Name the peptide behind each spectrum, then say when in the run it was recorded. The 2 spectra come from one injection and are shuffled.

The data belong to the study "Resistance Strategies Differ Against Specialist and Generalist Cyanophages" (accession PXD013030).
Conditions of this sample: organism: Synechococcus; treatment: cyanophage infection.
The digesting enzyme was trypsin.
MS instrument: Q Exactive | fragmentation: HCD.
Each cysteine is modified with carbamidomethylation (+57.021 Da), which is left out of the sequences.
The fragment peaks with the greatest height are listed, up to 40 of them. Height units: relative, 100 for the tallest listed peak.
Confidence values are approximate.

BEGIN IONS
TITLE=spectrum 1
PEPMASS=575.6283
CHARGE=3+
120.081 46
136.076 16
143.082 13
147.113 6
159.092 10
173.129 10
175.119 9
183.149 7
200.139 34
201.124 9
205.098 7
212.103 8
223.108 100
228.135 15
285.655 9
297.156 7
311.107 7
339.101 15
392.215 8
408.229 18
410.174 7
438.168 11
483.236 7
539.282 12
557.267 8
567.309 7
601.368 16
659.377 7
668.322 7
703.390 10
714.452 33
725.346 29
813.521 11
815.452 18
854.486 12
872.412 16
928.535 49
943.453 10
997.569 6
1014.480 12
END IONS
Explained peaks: 147.113 is y1 +K, 392.215 is y4 +TSG, 539.282 is y5 +F, 668.322 is y6 +E, 725.346 is y7 +G, 872.412 is y8 +F, 943.453 is y9 +A, 1014.480 is y10 +A, 143.082 is b2 +AA, 297.156 is b4-H2O, 483.236 is b5-H2O, 120.081 is Imm-F, 159.092 is Imm-W
Assignment: AAATWPLAAFGEFTSGK
Confidence: very strong
Retention time: 224.8 min

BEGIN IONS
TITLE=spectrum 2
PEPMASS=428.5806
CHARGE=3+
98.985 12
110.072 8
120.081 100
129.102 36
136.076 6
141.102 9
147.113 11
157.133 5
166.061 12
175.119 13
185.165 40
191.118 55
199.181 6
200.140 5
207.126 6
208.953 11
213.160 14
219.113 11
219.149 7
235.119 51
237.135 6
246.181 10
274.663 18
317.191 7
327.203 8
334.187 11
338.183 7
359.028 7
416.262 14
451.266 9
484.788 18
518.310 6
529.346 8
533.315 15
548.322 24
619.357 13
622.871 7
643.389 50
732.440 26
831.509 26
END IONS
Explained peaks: 175.119 is y1 +R, 338.183 is y2 +Y, 451.266 is y3 +L, 548.322 is y4 +P, 274.663 is y4²⁺, 619.357 is y5 +A, 732.440 is y6 +I, 831.509 is y7 +V, 416.262 is y7²⁺, 484.788 is y8²⁺ +H, 533.315 is y9²⁺ +P, 219.113 is b2 +AF, 191.118 is a2, 185.165 is int. VI-CO, 207.126 is int. PH-CO, 213.160 is int. VI, 235.119 is int. PH, 237.135 is int. HV, 334.187 is int. PHV, 518.310 is int. PHVIA, 110.072 is Imm-H, 120.081 is Imm-F, 136.076 is Imm-Y
Assignment: AFPHVIAPLYR
Confidence: very strong
Retention time: 143.8 min